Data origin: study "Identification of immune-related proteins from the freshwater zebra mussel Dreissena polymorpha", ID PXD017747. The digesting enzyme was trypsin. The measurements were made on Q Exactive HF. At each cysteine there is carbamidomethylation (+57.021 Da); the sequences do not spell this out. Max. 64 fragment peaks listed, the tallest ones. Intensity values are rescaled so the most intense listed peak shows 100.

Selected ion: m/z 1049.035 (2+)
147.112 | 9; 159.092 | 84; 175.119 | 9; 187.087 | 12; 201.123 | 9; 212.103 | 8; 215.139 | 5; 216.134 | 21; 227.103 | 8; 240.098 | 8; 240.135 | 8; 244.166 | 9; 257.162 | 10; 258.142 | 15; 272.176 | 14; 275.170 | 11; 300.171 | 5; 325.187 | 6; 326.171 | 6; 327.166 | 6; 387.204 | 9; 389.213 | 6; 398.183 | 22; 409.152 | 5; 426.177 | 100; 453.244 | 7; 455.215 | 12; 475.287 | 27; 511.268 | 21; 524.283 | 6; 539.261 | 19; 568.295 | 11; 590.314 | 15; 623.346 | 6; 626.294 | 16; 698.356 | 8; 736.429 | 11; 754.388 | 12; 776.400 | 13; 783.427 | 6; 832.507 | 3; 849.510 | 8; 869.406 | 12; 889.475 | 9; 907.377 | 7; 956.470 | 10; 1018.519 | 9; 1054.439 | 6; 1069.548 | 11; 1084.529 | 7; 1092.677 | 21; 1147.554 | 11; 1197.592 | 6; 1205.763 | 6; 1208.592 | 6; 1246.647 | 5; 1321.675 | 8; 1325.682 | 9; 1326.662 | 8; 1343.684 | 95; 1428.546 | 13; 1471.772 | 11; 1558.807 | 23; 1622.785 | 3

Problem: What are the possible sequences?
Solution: [-17.0265]-QQWISKPVEELWDSLQK (0.99)

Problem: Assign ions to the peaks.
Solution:
147.11 → y1 +K
275.17 → y2 +Q
475.29 → y4 +SL
590.31 → y5 +D
776.40 → y6 +W
889.48 → y7 +L
1018.52 → y8 +E
1147.55 → y9 +E
1343.68 → y11 +PV
1471.77 → y12 +K
1558.81 → y13 +S
240.10 → b2 +[-17.0265]-QQ
426.18 → b3 +W
539.26 → b4 +I
626.29 → b5 +S
754.39 → b6 +K
1208.59 → b10
1321.68 → b11 +L
1622.79 → b13 +WD
257.16 → y2-H2O
258.14 → y2-NH3
1325.68 → y11-H2O
1326.66 → y11-NH3
409.15 → b3-NH3
212.10 → a2
398.18 → a3
511.27 → a4
201.12 → IS internal
216.13 → SK internal
272.18 → WI-CO internal
300.17 → WI internal
326.17 → PVE internal
387.20 → WIS internal
455.22 → PVEE internal
568.30 → PVEEL internal
159.09 → imm. W

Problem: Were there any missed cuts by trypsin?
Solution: Zero missed sites.